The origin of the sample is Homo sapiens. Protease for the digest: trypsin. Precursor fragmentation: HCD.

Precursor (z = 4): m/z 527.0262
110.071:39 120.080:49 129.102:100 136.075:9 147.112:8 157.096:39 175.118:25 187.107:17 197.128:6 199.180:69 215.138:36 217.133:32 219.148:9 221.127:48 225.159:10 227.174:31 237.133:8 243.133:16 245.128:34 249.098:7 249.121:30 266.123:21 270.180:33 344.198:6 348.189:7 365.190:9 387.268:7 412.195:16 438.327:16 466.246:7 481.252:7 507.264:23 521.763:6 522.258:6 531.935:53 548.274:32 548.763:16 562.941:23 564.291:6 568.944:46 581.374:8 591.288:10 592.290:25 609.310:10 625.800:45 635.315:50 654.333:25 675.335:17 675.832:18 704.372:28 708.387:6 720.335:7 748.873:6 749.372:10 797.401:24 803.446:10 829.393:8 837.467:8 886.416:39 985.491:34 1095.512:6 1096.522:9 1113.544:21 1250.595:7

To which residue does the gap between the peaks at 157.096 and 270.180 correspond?
Measured gap 113.084 versus residue mass 113.084: a match to leucine or isoleucine (L/I).

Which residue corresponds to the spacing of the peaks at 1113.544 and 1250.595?
Subtraction gives 137.051, which matches the residue mass of histidine (H) (137.059).

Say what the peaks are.
175.12 y1
387.27 y3
1113.54 y10
1250.60 y11
625.80 y11^2
675.34 y12^2
748.87 y13^2
797.40 y14^2
531.94 y14^3
157.10 b2
270.18 b3
1096.52 y10-17
548.27 y10-18^2
548.76 y10-17^2
129.10 a2
344.20 internal PFV
481.25 internal PFVH
110.07 immonium H
120.08 immonium F
675.83 y12^2 isotope
749.37 y13^2 isotope

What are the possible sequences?
1) GVLLEPFVHQ(+0.98)VGGHSC(+57.02)VLR - 0.99

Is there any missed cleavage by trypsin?
Zero.